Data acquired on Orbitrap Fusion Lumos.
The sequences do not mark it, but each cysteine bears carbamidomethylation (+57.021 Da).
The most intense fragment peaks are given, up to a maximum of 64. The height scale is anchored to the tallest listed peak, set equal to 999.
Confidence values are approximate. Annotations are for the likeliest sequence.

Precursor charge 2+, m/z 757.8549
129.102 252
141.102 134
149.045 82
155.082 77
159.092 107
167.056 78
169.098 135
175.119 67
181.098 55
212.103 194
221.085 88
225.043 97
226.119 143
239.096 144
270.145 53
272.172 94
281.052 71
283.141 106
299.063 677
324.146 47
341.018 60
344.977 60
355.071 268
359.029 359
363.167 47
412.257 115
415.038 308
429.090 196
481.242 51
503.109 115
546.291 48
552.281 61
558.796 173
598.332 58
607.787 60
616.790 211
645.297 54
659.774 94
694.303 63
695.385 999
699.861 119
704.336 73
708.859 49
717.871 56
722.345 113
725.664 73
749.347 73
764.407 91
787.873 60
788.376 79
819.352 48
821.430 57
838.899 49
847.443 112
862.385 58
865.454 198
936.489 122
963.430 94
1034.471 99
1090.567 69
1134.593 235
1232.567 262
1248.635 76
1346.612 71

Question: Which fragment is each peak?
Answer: 141.102 [a2]; 169.098 [b2]; 175.119 [y1]; 212.103 [int. PN]; 270.145 [int. PTA]; 272.172 [y2]; 283.141 [b3]; 363.167 [b4-NH3]; 481.242 [b5]; 552.281 [b6]; 598.332 [y6]; 607.787 [y12-H2O++]; 616.790 [y12++]; 695.385 [y7]; 749.347 [parent-NH3++]; 764.407 [y8-H3PO4]; 862.385 [y8]; 865.454 [y9-H3PO4]; 936.489 [y10-H3PO4]; 963.430 [y9]; 1034.471 [y10]; 1134.593 [y12-H3PO4]; 1232.567 [y12]; 1248.635 [y13-H3PO4]; 1346.612 [y13]

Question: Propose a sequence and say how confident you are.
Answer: APNPTATS(ph)PPASAPR, 0.99

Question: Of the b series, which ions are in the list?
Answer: b2, b3, b5 and b6.